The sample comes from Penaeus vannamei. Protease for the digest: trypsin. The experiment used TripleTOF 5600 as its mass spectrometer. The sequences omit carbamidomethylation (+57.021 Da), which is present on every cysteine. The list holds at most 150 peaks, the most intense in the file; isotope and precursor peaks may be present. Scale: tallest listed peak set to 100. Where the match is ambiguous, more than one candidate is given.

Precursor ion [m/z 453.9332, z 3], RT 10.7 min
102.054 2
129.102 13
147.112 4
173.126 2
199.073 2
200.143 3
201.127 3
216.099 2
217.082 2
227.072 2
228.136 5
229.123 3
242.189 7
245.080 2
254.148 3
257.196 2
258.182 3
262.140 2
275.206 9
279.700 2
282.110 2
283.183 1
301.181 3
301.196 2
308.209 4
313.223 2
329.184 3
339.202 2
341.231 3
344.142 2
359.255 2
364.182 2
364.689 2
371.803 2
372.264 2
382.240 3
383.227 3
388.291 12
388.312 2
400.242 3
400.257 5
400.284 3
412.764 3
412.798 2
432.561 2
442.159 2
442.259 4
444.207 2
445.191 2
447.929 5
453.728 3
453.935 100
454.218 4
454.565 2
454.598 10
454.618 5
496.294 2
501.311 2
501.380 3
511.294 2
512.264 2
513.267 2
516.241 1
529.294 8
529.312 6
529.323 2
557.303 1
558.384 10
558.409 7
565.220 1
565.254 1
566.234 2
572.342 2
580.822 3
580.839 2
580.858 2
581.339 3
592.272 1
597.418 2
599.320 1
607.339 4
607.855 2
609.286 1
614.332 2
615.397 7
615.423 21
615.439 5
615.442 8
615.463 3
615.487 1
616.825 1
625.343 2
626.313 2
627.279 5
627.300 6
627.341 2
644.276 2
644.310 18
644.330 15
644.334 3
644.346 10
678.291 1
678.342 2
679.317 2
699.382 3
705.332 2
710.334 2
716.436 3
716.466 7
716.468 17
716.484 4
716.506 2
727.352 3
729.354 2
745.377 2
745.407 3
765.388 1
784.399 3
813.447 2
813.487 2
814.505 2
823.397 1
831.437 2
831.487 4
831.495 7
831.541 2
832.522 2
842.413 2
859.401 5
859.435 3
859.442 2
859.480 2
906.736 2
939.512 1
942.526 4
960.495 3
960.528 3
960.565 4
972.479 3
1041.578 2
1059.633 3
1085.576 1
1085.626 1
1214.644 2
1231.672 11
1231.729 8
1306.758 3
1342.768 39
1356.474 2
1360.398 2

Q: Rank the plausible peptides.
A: KATVEDTGGILKK
Certainty: 99%

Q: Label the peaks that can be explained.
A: imm(E) (102.05), y1-H2O (129.10), y1 (147.11), internal TGG (216.10), y2-H2O (257.20), y2-NH3 (258.18), y2 (275.21), y5++ (279.70), b3 (301.18), y6++ (308.21), internal VED (344.14), b7-H2O++ (364.18), b4-H2O (382.24), b4-NH3 (383.23), y3 (388.29), b4 (400.26), internal TVED (445.19), prec-H2O+++ (447.93), y4 (501.38), b5-H2O (511.29), b5-NH3 (512.26), b5 (529.29), y5 (558.38), y11++ (580.82), b12++ (607.34), y6 (615.42), b6-H2O (626.31), b6-NH3 (627.30), b6 (644.33), y7 (716.47), b7-H2O (727.35), b7 (745.38), b8-H2O (784.40), y8-H2O (813.49), y8 (831.50), b9 (859.40), y9-H2O (942.53), y9 (960.53), b10 (972.48), y10-H2O (1041.58), b11 (1085.58), y12-NH3 (1214.64), y12 (1231.67)